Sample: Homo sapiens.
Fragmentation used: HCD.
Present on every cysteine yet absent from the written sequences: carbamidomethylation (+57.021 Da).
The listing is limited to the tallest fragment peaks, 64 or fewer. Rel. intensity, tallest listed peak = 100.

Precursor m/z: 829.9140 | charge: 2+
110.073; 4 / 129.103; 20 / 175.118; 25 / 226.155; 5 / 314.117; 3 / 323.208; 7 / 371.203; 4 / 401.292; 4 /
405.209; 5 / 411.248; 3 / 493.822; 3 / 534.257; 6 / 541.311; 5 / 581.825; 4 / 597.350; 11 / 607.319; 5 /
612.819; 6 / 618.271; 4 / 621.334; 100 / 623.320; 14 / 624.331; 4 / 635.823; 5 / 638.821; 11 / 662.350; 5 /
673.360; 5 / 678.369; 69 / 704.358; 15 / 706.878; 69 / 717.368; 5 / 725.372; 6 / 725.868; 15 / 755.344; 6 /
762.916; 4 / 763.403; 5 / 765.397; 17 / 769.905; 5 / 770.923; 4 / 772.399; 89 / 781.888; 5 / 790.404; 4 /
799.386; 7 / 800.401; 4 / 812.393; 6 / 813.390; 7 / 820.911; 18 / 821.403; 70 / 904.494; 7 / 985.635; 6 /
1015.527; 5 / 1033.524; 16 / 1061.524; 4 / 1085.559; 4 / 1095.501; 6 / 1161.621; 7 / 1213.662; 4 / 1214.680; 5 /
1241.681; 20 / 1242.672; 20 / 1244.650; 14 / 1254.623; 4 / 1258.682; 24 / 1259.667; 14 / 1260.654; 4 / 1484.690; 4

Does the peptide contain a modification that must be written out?
Modifications to report: none.

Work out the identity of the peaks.
175.118 y1 +R, 405.209 y3 +TE, 534.257 y4 +E, 662.350 y5 +K, 904.494 y7 +NK, 1033.524 y8 +E, 1161.621 y9 +K, 1258.682 y10 +P, 678.369 y11++ +P, 706.878 y12++ +G, 772.399 y13++ +M, 755.344 b7, 1254.623 b11, 1484.690 b13 +TE, 1015.527 y8-H2O, 621.334 y10-NH3++, 763.403 y13-H2O++, 820.911 parent-H2O++, 821.403 parent-NH3++, 226.155 PK internal, 323.208 PPK internal

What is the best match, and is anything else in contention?
DMGPPKENKKETER [99%]

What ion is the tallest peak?
You are looking at y10-NH3++ at m/z 621.334, which corresponds to the last 10 residues (PKENKKETER), charge 2+ after loss of ammonia.

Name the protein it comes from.
Microtubule-associated protein 4 (MAP4, P27816), residues 369 to 382.

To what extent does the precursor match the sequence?
Computed m/z 829.9120, giving +2.5 ppm error.